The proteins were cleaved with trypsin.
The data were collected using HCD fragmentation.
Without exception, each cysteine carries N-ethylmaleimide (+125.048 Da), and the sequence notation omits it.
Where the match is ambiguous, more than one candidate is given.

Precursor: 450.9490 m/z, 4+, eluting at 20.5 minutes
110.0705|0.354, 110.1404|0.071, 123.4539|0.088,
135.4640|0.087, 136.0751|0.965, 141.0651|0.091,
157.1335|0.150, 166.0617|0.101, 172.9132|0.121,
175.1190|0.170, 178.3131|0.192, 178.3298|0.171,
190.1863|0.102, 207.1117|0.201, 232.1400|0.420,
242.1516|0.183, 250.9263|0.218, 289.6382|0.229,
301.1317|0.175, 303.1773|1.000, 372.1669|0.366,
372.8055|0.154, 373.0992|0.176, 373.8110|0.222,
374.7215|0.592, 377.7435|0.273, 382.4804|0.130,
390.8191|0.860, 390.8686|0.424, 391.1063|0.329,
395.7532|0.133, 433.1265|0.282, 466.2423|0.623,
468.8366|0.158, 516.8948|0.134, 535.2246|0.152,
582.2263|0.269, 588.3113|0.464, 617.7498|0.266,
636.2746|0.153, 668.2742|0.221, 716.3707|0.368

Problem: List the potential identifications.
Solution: AYHYAGTDHM[Oxidation]ATYAGR
Match probability: 99%

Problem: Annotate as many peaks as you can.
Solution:
110.0705 → immonium H
136.0751 → immonium Y
175.1190 → y1
207.1117 → a2
232.1400 → y2
301.1317 → internal YH
303.1773 → y3
372.1669 → b3
466.2423 → y4
535.2246 → b4
582.2263 → b10++
617.7498 → b11++
668.2742 → b12++

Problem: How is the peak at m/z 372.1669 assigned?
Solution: m/z 372.1669 is assigned as b3, that is, the first 3 residues (AYH), charge 1+.